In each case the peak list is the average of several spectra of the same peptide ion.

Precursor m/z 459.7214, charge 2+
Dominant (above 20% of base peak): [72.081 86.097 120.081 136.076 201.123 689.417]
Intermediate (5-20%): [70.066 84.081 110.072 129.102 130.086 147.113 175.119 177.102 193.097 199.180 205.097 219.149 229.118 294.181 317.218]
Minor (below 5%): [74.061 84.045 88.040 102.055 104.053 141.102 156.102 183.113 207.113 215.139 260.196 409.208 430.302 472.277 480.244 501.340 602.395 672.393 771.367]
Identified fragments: immonium F 120.081, y1 147.113, y2 294.181, y1-H2O 129.102, immonium K-NH3 84.081, b2 205.097, y1-NH3 130.086, a2 177.102, immonium D 88.040, y7 771.367, y4 480.244, y3 409.208
Likeliest peptide: FGSFADFK (99%)
Calculated monoisotopic mass: 917.4283 Da
Bond coverage: 6 of 7
Species: Escherichia coli
Order not shown by the fragments: S3-F4

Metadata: Taxon: Escherichia coli. These are HCD spectra.